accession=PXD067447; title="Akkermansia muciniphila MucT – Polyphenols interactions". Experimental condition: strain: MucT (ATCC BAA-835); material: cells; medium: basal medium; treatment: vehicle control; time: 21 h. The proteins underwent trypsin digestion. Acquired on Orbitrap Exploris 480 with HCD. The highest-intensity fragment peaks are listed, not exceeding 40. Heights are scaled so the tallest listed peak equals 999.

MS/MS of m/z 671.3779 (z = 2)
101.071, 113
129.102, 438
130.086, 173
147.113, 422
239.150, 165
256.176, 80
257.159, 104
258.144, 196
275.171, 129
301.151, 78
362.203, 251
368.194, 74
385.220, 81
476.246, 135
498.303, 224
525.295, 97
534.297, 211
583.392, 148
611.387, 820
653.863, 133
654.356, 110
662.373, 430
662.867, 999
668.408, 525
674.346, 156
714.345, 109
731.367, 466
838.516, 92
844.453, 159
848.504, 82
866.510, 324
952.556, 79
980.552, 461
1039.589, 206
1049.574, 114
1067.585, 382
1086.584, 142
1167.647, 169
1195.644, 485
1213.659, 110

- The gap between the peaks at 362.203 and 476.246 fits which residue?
  Observed 114.043, residue mass 114.043, matched to asparagine (N).

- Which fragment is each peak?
  y1 +K 147.11, y2 +Q 275.17, y3 +S 362.20, y4 +N 476.25, y6 +PT 674.35, y7 +G 731.37, y8 +L 844.45, y10 +EL 1086.58, b2 +VR 256.18, b3 +E 385.22, b4 +L 498.30, b5 +L 611.39, b6 +G 668.41, b8 +PT 866.51, b9 +N 980.55, b10 +S 1067.59, b10²⁺ 534.30, b11 +Q 1195.64, y1-H2O 129.10, y1-NH3 130.09, y2-H2O 257.16, y2-NH3 258.14, y7-NH3 714.35, b2-NH3 239.15, b3-NH3 368.19, b8-H2O 848.50, b10-H2O 1049.57, b10-H2O²⁺ 525.30, a5 583.39, a8 838.52, a9 952.56, a10 1039.59, a11 1167.65, precursor-H2O²⁺ 662.37, precursor-NH3²⁺ 662.87, imm(Q) 101.07

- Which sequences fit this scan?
  #1 VRELLGPTNSQK (99%)

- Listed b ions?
  b2, b3, b4, b5, b6, b8, b9, b10 and b11.

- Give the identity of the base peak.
  The peak at m/z 662.867 is precursor-NH3²⁺: the whole peptide after loss of ammonia.

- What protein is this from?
  nucleoside-diphosphate kinase (Amuc_1580, B2ULL3), residues 94 to 105.